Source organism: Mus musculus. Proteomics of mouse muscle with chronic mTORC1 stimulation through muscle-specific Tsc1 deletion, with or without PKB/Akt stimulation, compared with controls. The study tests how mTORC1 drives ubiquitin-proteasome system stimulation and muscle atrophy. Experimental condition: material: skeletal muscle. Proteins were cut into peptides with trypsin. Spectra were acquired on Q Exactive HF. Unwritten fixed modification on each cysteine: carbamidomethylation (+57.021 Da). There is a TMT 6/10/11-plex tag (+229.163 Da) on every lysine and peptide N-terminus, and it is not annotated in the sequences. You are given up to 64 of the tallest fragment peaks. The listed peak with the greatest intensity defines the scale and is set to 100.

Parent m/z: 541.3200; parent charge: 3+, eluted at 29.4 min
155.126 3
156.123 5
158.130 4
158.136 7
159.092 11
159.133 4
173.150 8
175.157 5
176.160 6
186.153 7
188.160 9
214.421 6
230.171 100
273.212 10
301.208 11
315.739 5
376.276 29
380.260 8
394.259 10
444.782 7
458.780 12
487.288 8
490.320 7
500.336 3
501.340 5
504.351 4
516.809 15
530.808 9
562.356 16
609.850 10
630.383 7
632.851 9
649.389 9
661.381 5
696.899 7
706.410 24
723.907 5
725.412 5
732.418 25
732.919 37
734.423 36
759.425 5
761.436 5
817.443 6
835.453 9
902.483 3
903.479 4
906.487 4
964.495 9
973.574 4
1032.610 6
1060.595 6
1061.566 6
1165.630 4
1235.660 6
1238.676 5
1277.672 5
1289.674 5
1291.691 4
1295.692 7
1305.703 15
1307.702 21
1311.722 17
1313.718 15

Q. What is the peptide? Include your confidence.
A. AKEEGSWK, probable, 90%

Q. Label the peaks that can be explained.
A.
y(1): 376.276
y(2): 562.356
y(3): 649.389
y(4): 706.410
y(5): 835.453
y(6): 964.495
y(7)(2+): 661.381
b(1): 301.208
b(3)(2+): 394.259
b(4)(2+): 458.780
b(5): 973.574
b(5)(2+): 487.288
b(6)(2+): 530.808
y(5)-18: 817.443
a(1): 273.212
immonium W: 159.092
intact tag: 230.171

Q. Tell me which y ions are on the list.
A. y1, y2, y3, y4, y5, y6 and y7.

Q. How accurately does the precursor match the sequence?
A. Error in ppm: -3.8 (calculated m/z 541.3221).

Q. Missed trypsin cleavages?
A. 1: after K2.

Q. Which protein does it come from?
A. Sodium/potassium-transporting ATPase subunit beta-1 (Atp1b1, P14094), residues 6 to 13.